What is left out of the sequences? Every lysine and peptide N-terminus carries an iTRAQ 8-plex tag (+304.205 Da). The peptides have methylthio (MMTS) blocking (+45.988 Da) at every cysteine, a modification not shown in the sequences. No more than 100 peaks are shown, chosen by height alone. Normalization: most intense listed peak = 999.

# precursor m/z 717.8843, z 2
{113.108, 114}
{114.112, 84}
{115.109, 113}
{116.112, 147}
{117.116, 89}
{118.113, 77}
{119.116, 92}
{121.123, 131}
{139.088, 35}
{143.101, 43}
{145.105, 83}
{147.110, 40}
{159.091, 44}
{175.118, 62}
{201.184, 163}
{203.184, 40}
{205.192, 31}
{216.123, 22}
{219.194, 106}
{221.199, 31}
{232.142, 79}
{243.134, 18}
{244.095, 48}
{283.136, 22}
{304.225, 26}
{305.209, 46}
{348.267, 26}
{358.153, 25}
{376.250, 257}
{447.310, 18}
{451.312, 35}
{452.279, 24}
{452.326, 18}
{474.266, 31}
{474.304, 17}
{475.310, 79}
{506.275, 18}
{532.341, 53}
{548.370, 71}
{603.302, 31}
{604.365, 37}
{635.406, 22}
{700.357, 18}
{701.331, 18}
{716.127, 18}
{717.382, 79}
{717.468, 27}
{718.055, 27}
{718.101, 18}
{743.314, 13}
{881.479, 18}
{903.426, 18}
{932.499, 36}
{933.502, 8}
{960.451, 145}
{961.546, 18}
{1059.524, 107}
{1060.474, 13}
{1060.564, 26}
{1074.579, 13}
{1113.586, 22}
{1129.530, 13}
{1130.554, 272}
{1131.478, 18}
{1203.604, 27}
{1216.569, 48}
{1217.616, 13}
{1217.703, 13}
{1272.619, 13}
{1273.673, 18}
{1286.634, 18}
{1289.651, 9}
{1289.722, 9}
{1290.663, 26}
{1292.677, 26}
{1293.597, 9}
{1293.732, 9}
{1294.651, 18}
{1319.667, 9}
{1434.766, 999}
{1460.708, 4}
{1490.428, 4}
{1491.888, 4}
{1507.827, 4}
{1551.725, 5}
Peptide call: AVGWNELEGR
Estimated probability: 99%
Chemical formula: C56[13C]7H99N18[15N]O19; Monoisotopic mass: 1433.7570 Da; Bond coverage: 8 of 9; Protein: Pterin-4-alpha-carbinolamine dehydratase (PCBD1, P61457); Organism: Homo sapiens; Precursor neutral mass: 1433.754 Da; Order taken from the database: W4-N5
Matched peaks: 113.108 tag reporter, 114.112 tag reporter, 115.109 tag reporter, 116.112 tag reporter, 117.116 tag reporter, 118.113 tag reporter, 119.116 tag reporter, 121.123 tag reporter, 159.091 Imm-W, 175.118 y1, 232.142 y2, 305.209 intact tag, 376.250 b1, 474.266 y4, 475.310 b2, 532.341 b3, 603.302 y5, 903.426 y7, 960.451 y8, 1059.524 y9, 1074.579 b7, 1434.766 parent

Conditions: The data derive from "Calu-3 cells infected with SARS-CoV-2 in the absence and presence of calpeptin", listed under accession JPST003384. Sampled organism(s): Homo sapiens. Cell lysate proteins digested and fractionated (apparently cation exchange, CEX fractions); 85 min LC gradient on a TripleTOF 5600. Sample details: strain: Calu-3; material: cells. Cleaved with trypsin. Tandem mass spectra were obtained on TripleTOF 5600.